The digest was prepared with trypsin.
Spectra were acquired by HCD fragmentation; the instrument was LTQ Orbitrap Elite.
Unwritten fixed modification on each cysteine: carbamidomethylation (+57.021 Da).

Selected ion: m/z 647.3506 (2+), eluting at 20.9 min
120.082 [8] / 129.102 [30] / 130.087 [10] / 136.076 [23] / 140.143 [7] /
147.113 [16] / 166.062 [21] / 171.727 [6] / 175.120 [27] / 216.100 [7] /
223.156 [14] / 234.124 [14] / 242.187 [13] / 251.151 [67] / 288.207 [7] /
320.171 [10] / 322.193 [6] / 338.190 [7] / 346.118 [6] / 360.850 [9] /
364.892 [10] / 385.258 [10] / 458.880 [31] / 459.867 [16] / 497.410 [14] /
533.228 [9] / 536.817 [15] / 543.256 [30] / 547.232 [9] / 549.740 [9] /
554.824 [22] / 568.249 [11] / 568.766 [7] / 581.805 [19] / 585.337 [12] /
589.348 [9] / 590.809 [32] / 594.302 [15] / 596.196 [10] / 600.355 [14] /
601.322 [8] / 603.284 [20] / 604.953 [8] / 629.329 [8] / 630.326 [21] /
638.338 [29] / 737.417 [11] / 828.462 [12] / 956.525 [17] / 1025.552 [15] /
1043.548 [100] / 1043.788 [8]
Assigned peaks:
- y1, 175.120
- y2, 288.207
- y3, 385.258
- y5, 600.355
- y7, 828.462
- y8, 956.525
- y9, 1043.548
- y10(2+), 590.809
- b2, 251.151
- b3, 338.190
- y9-18, 1025.552
- y10-18(2+), 581.805
- b3-18, 320.171
- a2, 223.156
- precursor-18(2+), 638.338
- int(SQ), 216.100
Possible sequences:
* LHSQLDNTPLR 0.99
Molecular formula: C55H92N18O18
Calculated monoisotopic mass: 1292.6837 Da
Precursor error: +2.3 ppm
Share of listed intensity explained: 45%
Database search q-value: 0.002
Neutral mass: 1292.687 Da